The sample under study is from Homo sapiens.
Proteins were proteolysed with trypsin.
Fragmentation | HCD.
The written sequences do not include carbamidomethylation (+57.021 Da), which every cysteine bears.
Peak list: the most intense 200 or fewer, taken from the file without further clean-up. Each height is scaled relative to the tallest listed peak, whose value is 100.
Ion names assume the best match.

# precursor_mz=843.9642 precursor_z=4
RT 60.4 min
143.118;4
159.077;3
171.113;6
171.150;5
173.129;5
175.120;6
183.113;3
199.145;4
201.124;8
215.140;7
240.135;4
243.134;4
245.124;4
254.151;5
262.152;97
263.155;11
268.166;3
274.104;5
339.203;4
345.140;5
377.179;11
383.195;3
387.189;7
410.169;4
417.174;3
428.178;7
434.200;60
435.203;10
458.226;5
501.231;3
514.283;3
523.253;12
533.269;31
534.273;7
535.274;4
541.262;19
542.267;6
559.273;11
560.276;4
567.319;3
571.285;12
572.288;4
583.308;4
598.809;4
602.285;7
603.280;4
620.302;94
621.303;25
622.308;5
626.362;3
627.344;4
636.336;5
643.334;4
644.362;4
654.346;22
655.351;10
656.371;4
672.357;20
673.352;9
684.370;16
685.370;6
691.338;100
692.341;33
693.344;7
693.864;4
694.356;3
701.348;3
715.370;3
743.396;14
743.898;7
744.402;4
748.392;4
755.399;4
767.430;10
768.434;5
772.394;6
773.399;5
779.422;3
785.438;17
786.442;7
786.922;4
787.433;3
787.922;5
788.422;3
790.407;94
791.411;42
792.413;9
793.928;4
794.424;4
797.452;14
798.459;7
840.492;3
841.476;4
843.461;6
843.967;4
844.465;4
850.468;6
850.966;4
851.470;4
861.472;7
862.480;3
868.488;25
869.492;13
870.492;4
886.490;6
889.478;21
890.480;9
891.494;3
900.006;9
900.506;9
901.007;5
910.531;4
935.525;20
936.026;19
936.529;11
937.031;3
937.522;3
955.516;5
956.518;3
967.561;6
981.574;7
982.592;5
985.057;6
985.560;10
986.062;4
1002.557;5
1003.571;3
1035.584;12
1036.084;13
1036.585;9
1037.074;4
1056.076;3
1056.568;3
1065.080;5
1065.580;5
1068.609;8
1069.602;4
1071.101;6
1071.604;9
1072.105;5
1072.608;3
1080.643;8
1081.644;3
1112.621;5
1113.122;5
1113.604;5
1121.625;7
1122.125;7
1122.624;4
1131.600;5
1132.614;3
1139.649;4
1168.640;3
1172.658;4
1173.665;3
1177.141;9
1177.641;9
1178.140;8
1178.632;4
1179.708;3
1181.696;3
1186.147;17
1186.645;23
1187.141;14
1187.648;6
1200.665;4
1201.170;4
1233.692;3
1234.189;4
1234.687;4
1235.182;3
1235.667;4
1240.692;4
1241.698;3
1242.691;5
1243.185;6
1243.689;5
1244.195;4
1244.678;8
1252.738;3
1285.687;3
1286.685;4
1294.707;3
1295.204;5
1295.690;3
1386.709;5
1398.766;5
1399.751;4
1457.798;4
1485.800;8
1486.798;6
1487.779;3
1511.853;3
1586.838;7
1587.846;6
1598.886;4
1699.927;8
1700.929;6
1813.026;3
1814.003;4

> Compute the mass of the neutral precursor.
Neutral mass = 4 × (m/z − 1.00728) = 3371.828 Da.

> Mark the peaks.
175.120 y1, 262.152 y2, 377.179 y3, 434.200 y4, 533.269 y5, 620.302 y6, 691.338 y7, 790.407 y8, 889.478 y9, 1002.557 y10, 1244.678 y12, 786.922 y15²⁺, 900.006 y17²⁺, 935.525 y18²⁺, 985.057 y19²⁺, 1035.584 y20²⁺, 1071.101 y21²⁺, 1200.665 y24²⁺, 1294.707 y26²⁺, 201.124 b2, 387.189 b4, 458.226 b5, 559.273 b6, 672.357 b7, 785.438 b8, 886.490 b9, 1131.600 b12, 1065.080 b22²⁺, 1121.625 b23²⁺, 1186.147 b24²⁺, 1242.691 b25²⁺, 245.124 y2-NH3, 417.174 y4-NH3, 602.285 y6-H2O, 603.280 y6-NH3, 772.394 y8-H2O, 1235.667 y25-NH3²⁺, 183.113 b2-H2O, 254.151 b3-H2O, 541.262 b6-H2O, 654.346 b7-H2O, 767.430 b8-H2O, 868.488 b9-H2O, 955.516 b10-H2O, 1386.709 b15-H2O, 1056.076 b22-H2O²⁺, 1112.621 b23-H2O²⁺, 1177.141 b24-H2O²⁺, 173.129 a2, 644.362 a7, 843.967 p⁴⁺, 143.118 VA-CO internal, 159.077 SA internal, 171.113 VA internal, 171.150 VV-CO internal, 199.145 VV internal, 215.140 TL internal, 243.134 IE internal, 274.104 SAD internal, 345.140 SADA internal, 263.155 y2+i, 435.203 y4+i, 534.273 y5+i, 535.274 y5+2i, 542.267 b6-H2O+i, 560.276 b6+i, 621.303 y6+i, 622.308 y6+2i, 655.351 b7-H2O+i, 692.341 y7+i, 693.344 y7+2i, 768.434 b8-H2O+i, 773.399 y8-H2O+i, 786.442 b8+i, 791.411 y8+i, 792.413 y8+2i, 869.492 b9-H2O+i, 870.492 b9-H2O+2i, 890.480 y9+i, 900.506 y17²⁺+i, 901.007 y17²⁺+2i, 936.026 y18²⁺+i, 936.529 y18²⁺+2i, 937.031 y18²⁺+3i, 956.518 b10-H2O+i, 985.560 y19²⁺+i, 986.062 y19²⁺+2i, 1036.084 y20²⁺+i, 1036.585 y20²⁺+2i, 1065.580 b22²⁺+i, 1071.604 y21²⁺+i, 1072.105 y21²⁺+2i, 1072.608 y21²⁺+3i, 1113.122 b23-H2O²⁺+i, 1122.125 b23²⁺+i, 1122.624 b23²⁺+2i, 1177.641 b24-H2O²⁺+i, 1178.140 b24-H2O²⁺+2i, 1178.632 b24-H2O²⁺+3i, 1186.645 b24²⁺+i, 1187.141 b24²⁺+2i, 1187.648 b24²⁺+3i, 1201.170 y24²⁺+i, 1243.185 b25²⁺+i, 1243.689 b25²⁺+2i, 1244.195 b25²⁺+3i, 1295.204 y26²⁺+i

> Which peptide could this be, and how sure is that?
LSADATLLTSGTTATVALLRDGIELVVASVGDSR
Certainty: 0.99

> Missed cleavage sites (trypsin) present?
After R20; 1 in total.